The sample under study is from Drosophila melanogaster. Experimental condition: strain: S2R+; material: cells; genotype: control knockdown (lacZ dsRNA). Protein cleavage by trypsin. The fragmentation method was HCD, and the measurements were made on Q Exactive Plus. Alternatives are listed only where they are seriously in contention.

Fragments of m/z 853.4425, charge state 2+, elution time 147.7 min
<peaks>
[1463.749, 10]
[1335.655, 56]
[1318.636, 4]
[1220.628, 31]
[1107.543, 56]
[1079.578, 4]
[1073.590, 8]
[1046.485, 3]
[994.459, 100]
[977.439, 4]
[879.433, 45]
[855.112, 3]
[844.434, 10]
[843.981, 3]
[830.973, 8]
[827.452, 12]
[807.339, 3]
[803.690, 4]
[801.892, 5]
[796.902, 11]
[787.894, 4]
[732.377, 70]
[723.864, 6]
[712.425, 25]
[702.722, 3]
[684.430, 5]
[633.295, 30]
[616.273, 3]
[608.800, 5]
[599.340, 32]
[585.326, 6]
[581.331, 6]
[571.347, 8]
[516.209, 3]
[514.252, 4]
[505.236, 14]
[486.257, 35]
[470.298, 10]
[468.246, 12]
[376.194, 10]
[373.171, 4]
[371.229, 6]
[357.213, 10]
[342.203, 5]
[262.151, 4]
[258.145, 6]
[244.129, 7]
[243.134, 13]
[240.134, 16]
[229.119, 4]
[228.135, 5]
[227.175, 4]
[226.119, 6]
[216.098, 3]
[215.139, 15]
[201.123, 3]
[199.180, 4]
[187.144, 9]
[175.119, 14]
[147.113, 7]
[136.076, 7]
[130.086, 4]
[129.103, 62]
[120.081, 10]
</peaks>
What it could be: {"IEKDLIDFVQENSR": "99%"}
Calculated mass: 1704.8683 Da
Precursor mass error: +1.3 ppm
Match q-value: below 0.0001
Source protein: Protein encore (enc, Q8MSX1)
Organism: Drosophila melanogaster
Precursor neutral mass: 1704.870 Da
Peak annotations:
- 120.081: immonium F
- 175.119: y1
- 199.180: LI-CO internal
- 201.123: DL-CO internal
- 215.139: a2
- 227.175: LI internal
- 228.135: VQ internal
- 229.119: DL internal
- 240.134: EK-H2O internal
- 243.134: b2
- 244.129: KD internal
- 258.145: EK internal
- 262.151: y2
- 342.203: DLI internal
- 357.213: KDL internal
- 371.229: b3
- 373.171: EKD internal
- 376.194: y3
- 468.246: b4-H2O
- 470.298: KDLI internal
- 486.257: b4
- 505.236: y4
- 571.347: a5
- 581.331: b5-H2O
- 599.340: b5
- 616.273: y5-NH3
- 633.295: y5
- 684.430: a6
- 712.425: b6
- 723.864: y12-NH3++
- 787.894: y13-H2O++
- 796.902: y13++
- 827.452: b7
- 844.434: prec-H2O++
- 879.433: y7
- 977.439: y8-NH3
- 994.459: y8
- 1073.590: b9
- 1107.543: y9
- 1220.628: y10
- 1318.636: y11-NH3
- 1335.655: y11
- 1463.749: y12